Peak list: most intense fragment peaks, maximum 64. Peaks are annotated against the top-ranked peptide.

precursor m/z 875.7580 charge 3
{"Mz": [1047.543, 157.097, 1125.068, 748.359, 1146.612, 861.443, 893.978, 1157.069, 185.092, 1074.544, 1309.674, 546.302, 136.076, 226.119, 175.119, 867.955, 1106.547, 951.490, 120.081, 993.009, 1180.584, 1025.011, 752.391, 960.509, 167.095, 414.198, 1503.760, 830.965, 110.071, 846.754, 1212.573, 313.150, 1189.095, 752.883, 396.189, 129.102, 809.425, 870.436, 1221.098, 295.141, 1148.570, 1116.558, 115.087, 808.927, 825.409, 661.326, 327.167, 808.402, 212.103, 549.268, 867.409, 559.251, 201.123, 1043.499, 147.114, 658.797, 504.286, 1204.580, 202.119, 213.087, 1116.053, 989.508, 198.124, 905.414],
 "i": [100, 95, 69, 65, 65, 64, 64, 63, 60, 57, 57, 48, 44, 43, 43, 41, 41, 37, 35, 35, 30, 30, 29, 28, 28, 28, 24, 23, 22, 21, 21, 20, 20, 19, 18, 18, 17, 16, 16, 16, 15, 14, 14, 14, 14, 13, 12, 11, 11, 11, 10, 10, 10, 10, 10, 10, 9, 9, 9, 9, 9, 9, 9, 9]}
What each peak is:
110.07  Imm-H
136.08  Imm-Y
157.10  a2
175.12  y1
185.09  b2
198.12  int PQ-28
201.12  int IS
226.12  int PQ
295.14  b3-18
313.15  b3
327.17  int PQT
396.19  b4-18
414.20  b4
546.30  y5
559.25  b5-18
658.80  b11(2+)
661.33  y6
748.36  y7
752.39  y13(2+)
808.93  y14(2+)
809.43  y14(2+) isotope
846.75  y22(3+)
861.44  y8
893.98  y16(2+)
951.49  y17(2+)
960.51  y9
993.01  y18-64(2+)
1025.01  y18(2+)
1047.54  y10
1074.54  y19-64(2+)
1106.55  y19(2+)
1125.07  y20-64(2+)
1146.61  y11
1157.07  y20(2+)
1189.10  y21-64(2+)
1212.57  y21-17(2+)
1221.10  y21(2+)
1309.67  y12
1503.76  y13
Best match: SPQTYM(ox)DGLLH(cam)YVSVISDNSGLR - 90%
Chemical formula: C113H177N31O39S; Theoretical neutral mass: 2624.2541 Da; Explained intensity: 79%; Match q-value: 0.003; Protein match: Laminin subunit alpha-3 (LAMA3, Q16787); Position in protein: 2839-2861; Precursor neutral mass: 2624.252 Da

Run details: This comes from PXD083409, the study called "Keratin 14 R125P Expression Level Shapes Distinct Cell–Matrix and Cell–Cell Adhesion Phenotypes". The sample is from Homo sapiens. Experimental condition: material: integrin adhesion complexes from keratinocytes; time: 72 h culture; extract: DTBP-crosslinked integrin adhesion complex isolation, in-gel trypsin digestion. Proteolysis was carried out with trypsin. The peptides were measured on Q Exactive HF.